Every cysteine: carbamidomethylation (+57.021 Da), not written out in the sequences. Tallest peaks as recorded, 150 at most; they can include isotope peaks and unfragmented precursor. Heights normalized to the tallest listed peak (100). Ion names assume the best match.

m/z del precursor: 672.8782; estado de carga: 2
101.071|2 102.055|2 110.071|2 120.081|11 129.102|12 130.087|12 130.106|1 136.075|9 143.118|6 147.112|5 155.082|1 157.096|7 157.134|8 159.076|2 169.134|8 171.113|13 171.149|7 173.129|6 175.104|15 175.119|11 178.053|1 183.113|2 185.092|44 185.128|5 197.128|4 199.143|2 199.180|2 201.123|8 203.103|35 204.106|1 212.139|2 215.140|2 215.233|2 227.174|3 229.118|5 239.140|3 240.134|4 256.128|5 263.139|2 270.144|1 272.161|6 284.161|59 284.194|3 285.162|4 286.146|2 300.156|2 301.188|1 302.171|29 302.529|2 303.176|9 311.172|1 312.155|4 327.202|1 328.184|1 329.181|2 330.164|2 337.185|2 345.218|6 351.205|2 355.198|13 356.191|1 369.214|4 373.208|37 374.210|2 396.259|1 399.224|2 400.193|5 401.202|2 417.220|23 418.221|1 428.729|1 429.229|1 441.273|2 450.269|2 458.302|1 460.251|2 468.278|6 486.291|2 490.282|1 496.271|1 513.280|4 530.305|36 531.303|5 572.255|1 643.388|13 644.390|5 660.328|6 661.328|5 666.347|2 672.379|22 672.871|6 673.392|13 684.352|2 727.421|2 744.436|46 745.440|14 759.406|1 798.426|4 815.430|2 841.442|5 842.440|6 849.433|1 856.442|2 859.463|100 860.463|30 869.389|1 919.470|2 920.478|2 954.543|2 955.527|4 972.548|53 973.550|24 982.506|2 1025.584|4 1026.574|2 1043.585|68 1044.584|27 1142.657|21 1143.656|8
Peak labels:
y1+ +R: 175.119
y3+ +NQ: 417.220
y4+ +I: 530.305
y5+ +I: 643.388
y6+ +T: 744.436
y7+ +D: 859.463
y8+ +I: 972.548
y9+ +A: 1043.585
y10+ +V: 1142.657
b2+ +TT: 203.103
b3+ +V: 302.171
b4+ +A: 373.208
b5+ +I: 486.291
y3-NH3+: 400.193
y4-NH3+: 513.280
y7-NH3+: 842.440
y8-H2O+: 954.543
y8-NH3+: 955.527
b2-H2O+: 185.092
b3-H2O+: 284.161
b4-H2O+: 355.198
b5-H2O+: 468.278
b7-H2O+: 684.352
int VA-CO: 143.118
int AI-CO: 157.134
int VA: 171.113
int TV-CO: 173.129
int TV-H2O: 183.113
int AI: 185.128
int TI-H2O: 197.128
int II-CO: 199.180
int TV: 201.123
int TI: 215.140
int II: 227.174
int ID: 229.118
int TVA: 272.161
int AID: 300.156
int IDT-H2O: 312.155
int IDT: 330.164
int INQ: 356.191
int VAID: 399.224
int AIDT: 401.202
imm(Q): 101.071
b2+ isotope: 204.106
b3-H2O+ isotope: 285.162
b3+ isotope: 303.176
b4+ isotope: 374.210
y3+ isotope: 418.221
y4+ isotope: 531.303
y5+ isotope: 644.390
y6+ isotope: 745.440
y7+ isotope: 860.463
y8+ isotope: 973.550
y9+ isotope: 1044.584
y10+ isotope: 1143.656
Potential peptides:
1. TTVAIDTIINQR (prob. 0.99)
Molecular formula: C57H101N17O20
Calculated monoisotopic mass: 1343.7409 Da
Bonds covered: 9 of 11
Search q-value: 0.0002
From protein: ATP synthase subunit alpha (atpA, Q0RDB2)
Residues: 180-191
Organism: Frankia alni
Residues whose order the peaks leave open: N10-Q11

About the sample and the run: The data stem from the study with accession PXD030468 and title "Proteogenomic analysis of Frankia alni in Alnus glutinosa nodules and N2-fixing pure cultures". The sample comes from Frankia alni. The sample: strain: ACN14a. The peptides come from proteins digested with trypsin. Mass spectrometer: Q Exactive HF.